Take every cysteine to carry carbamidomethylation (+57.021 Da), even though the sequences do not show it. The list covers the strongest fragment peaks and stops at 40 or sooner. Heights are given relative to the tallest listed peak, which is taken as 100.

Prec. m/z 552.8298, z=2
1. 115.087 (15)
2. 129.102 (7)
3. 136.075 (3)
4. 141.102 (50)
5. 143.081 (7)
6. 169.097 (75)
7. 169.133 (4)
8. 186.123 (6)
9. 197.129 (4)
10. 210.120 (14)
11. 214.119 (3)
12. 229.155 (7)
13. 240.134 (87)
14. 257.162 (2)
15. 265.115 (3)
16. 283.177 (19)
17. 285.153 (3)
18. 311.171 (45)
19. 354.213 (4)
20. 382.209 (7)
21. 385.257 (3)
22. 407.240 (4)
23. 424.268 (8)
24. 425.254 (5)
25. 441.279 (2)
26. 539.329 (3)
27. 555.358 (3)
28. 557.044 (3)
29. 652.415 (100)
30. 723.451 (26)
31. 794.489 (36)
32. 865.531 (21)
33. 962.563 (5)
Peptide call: AAPAAAPVARPL
ID confidence: firm
Other candidates: none close
Monoisotopic mass: 1103.6451 Da
Error: -0.1 ppm
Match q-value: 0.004
Source protein: DNA-binding protein (H16_B1248, Q0K1T6)
Cleavage: one end was not made by the enzyme
Order not shown by the fragments: V8-A9, P11-L12
Peak labels:
1. 115.087 (15) a2
2. 129.102 (7) unknown
3. 136.075 (3) unknown
4. 141.102 (50) AP-CO internal
5. 143.081 (7) b2
6. 169.097 (75) AP internal
7. 169.133 (4) PV-CO internal
8. 186.123 (6) unknown
9. 197.129 (4) PV internal
10. 210.120 (14) unknown
11. 214.119 (3) AAA internal
12. 229.155 (7) y2
13. 240.134 (87) b3
14. 257.162 (2) unknown
15. 265.115 (3) unknown
16. 283.177 (19) a4
17. 285.153 (3) unknown
18. 311.171 (45) b4
19. 354.213 (4) a5
20. 382.209 (7) b5
21. 385.257 (3) y3
22. 407.240 (4) unknown
23. 424.268 (8) PVAR internal
24. 425.254 (5) unknown
25. 441.279 (2) unknown
26. 539.329 (3) unknown
27. 555.358 (3) y5
28. 557.044 (3) unknown
29. 652.415 (100) y6
30. 723.451 (26) y7
31. 794.489 (36) y8
32. 865.531 (21) y9
33. 962.563 (5) unknown

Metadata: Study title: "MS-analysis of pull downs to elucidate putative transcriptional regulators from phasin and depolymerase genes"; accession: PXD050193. The sample analysed here came from Cupriavidus necator H16. Recorded for this sample: strain: Re2058/pCB113 (derived from H16); material: promoter pull-down eluate from crude protein extract; medium: mineral salts medium with canola oil and urea; treatment: promoter DNA pull-down. The protein sample was treated with trypsin for digestion. Recorded on Q Exactive HF. The peak lists were processed by MaxQuant, which moves fragments of known charge to their 1+ m/z.